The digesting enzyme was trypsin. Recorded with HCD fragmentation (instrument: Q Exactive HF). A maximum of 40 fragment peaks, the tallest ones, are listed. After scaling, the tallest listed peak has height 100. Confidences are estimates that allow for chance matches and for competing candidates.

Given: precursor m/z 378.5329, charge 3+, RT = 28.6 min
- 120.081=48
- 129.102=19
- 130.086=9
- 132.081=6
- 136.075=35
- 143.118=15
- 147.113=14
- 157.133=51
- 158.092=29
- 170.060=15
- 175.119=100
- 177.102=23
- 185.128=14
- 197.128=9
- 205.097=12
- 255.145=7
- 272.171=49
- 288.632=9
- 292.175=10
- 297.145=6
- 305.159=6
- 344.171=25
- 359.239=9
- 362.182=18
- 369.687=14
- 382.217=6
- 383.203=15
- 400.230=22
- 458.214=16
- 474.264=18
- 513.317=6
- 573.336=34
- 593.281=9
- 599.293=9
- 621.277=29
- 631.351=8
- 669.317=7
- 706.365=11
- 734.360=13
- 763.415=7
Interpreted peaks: 136.075 [imm. Y]; 158.092 [y1-NH3]; 175.119 [y1]; 255.145 [y2-NH3]; 272.171 [y2]; 382.217 [y3-H2O]; 383.203 [y3-NH3]; 400.230 [y3]; 458.214 [b3]; 513.317 [y4]; 593.281 [a4]; 621.277 [b4]; 706.365 [a5]; 734.360 [b5]
What it could be:
1) WRDYLQPR | 0.99
PTMs: none
Precursor mass error: -0.8 ppm
Protein's organism: Sus scrofa